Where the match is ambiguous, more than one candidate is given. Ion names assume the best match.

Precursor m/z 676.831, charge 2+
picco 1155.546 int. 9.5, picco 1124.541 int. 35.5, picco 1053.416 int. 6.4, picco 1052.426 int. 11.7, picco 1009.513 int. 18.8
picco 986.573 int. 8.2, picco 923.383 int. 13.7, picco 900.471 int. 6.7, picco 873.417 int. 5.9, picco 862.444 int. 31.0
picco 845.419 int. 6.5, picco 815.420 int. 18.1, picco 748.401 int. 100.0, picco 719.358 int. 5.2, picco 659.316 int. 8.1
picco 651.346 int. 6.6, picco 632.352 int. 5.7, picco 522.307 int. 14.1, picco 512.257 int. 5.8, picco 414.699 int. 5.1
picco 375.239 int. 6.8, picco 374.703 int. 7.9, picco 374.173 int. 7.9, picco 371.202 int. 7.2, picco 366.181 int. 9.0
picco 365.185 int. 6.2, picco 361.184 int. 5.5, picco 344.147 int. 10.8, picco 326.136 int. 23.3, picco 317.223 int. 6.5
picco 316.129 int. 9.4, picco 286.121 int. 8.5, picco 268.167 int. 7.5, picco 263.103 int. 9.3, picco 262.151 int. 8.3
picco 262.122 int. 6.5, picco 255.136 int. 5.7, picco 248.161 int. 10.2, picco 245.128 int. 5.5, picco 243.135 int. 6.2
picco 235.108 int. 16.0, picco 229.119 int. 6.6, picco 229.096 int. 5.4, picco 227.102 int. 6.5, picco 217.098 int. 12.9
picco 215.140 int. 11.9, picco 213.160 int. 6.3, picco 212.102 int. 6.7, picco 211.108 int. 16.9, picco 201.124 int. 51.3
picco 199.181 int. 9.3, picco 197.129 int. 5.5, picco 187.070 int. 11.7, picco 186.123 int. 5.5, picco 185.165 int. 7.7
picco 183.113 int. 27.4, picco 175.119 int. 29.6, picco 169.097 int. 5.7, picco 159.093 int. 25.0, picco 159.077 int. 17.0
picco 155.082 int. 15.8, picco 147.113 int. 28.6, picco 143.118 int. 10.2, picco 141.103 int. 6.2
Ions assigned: {"175.119": "y_1", "262.151": "y_2", "375.239": "y_3", "522.307": "y_4", "651.346": "y_5", "748.401": "y_6", "374.703": "y_6++", "862.444": "y_7", "1009.513": "y_8", "1124.541": "y_9", "229.119": "b_2", "344.147": "b_3", "245.128": "y_2-NH3", "845.419": "y_7-NH3", "211.108": "b_2-H2O", "326.136": "b_3-H2O", "201.124": "a_2", "212.102": "internal NP", "227.102": "internal PE", "235.108": "internal DF-CO", "262.122": "internal FN", "263.103": "internal DF", "374.173": "internal PEF"}
Peptide: EVDFNPEFISR
Match probability: 0.99
Other candidates: -
Calculated monoisotopic mass: 1351.6408 Da
Intensity explained: 52%
Backbone bonds with an ion: 9 of 10
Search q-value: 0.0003
Protein match: Multifunctional methyltransferase subunit TRM112-like protein (A0A8R2ARF1)
Observed mass: 1351.647 Da
Order taken from the database: E1-V2

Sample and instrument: The analysed material came from Bombyx mori. Conditions of this sample: material: whole animal; time: pupa, day 3 post-pupation; stage: pupa. The digesting enzyme was trypsin. Recorded with HCD fragmentation (instrument: Orbitrap Exploris 480).